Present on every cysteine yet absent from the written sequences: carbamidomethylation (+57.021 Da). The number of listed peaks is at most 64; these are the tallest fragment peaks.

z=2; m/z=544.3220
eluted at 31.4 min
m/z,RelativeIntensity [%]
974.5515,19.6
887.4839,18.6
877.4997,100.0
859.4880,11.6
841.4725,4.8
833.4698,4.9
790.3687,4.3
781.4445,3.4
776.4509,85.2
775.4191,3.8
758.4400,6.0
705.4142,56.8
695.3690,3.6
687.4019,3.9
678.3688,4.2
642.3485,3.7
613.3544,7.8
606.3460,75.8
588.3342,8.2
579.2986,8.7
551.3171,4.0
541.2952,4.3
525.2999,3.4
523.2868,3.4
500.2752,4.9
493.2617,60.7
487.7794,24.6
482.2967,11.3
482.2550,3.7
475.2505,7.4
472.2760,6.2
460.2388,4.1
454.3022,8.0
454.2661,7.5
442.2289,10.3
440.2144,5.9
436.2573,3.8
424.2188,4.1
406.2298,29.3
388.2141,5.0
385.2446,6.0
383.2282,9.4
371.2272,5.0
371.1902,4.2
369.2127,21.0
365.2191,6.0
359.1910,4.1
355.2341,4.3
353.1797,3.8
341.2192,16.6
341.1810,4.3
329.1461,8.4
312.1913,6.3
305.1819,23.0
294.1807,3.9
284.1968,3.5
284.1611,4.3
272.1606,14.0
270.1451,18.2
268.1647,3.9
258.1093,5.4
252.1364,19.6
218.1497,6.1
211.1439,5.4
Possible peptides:
* LPTAVLSTSAK (near certain)
Mods: none; Elemental formula: C48H86N12O16; Calculated mass: 1086.6285 Da; Bonds covered: 9 of 10; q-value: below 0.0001; Measured neutral mass: 1086.629 Da; Residues the ladder does not order: A10-K11
Identified fragments:
mz,ion
211.1439,b2
218.1497,y2
252.1364,int PTA-H2O
270.1451,int PTA
272.1606,int TAV
284.1968,a3
294.1807,b3-H2O
305.1819,y3
312.1913,b3
355.2341,a4
365.2191,b4-H2O
369.2127,int PTAV
371.2272,int AVLS
383.2282,b4
385.2446,int TAVL
406.2298,y4
454.3022,a5
475.2505,y5-H2O
482.2967,b5
487.7794,y10(2+)
493.2617,y5
588.3342,y6-H2O
606.3460,y6
687.4019,y7-H2O
705.4142,y7
758.4400,y8-H2O
776.4509,y8
859.4880,y9-H2O
877.4997,y9
974.5515,y10
Probably mixed in: KEEILPAAPVTTETK, charge 3, m/z 542.97; its peaks: b4 500.2752, y5 579.2986, b5 613.3544, y6 678.3688, y7 775.4191, b7 781.4445

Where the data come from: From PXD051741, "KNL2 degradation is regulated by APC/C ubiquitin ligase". Taxonomy: Arabidopsis thaliana. The sample: extract: IgG bead affinity purification, in-gel tryptic digest. For digestion, trypsin was used. Spectra from maXis.